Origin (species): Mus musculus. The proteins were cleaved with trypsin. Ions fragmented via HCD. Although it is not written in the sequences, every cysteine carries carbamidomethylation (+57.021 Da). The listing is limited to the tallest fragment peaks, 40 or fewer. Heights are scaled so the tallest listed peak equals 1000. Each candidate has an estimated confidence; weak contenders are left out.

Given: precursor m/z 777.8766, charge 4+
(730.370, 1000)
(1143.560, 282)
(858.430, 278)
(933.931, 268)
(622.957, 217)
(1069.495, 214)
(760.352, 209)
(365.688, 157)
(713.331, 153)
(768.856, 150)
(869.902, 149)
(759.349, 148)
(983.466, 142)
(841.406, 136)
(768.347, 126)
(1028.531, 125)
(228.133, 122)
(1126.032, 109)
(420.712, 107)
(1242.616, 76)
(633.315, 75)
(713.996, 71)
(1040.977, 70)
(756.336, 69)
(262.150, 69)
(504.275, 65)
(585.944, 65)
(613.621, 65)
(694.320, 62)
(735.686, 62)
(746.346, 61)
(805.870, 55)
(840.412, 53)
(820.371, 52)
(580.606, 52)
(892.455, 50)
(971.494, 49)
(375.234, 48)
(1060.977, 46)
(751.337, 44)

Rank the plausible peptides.
VQLGKDNHHQGSHGDGAQVN[+0.9840]GIQPEEISR
Estimated probability: 99%

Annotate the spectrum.
  228.133 b2
  262.150 y2
  365.688 y6++
  375.234 y3
  420.712 y7-H2O++
  504.275 y4
  622.957 b18+++
  633.315 y5
  694.320 b20+++
  713.331 b21+++
  730.370 y6
  805.870 b15++
  840.412 y7-H2O
  841.406 y7-NH3
  858.430 y7
  869.902 b17++
  892.455 b8
  933.931 b18++
  983.466 b19++
  1028.531 y9
  1040.977 b20++
  1060.977 b21-NH3++
  1069.495 b21++
  1126.032 b22++
  1143.560 y10
  1242.616 y11

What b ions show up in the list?
b2, b8, b15, b17, b18, b19, b20, b21 and b22.

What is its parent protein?
General vesicular transport factor p115 (Uso1, Q9Z1Z0), residues 706 to 734.

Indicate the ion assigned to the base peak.
mz=730.370; ion=y6; description=the last 6 residues (PEEISR), charge 1+

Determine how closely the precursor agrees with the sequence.
Error +0.1 ppm vs. calculated m/z 777.8765.